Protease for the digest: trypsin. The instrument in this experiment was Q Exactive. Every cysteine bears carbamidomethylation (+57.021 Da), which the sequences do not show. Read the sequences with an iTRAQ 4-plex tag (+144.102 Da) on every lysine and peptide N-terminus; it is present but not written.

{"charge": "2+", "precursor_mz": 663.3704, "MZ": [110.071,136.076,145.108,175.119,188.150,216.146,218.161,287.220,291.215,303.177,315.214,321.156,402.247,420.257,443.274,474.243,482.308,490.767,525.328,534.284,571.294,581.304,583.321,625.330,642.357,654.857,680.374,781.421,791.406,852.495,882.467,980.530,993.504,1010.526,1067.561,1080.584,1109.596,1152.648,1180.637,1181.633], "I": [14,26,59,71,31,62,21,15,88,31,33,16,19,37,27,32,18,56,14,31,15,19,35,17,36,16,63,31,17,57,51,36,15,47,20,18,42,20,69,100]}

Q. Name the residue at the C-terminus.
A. That is arginine (R).

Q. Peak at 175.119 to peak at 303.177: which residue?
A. Peak-to-peak difference 128.058; matches glutamine (Q), residue mass 128.059.

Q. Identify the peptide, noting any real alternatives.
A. TNNPLPLEQR
Confidence: high
Alternative assignments: none in contention

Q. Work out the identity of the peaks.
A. 175.119 (y1), 145.108 (tag ion), 852.495 (y7), 642.357 (y5), 474.243 (b3), 303.177 (y2), 218.161 (a1), 1080.584 (y9), 625.330 (y5-NH3), 654.857 (precursor-NH3++), 571.294 (b4)

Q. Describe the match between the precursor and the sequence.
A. Against the calculated m/z of 663.3683, the error is +3.1 ppm.

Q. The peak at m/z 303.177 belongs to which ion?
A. m/z 303.177, ion y2, the last 2 residues (QR), charge 1+.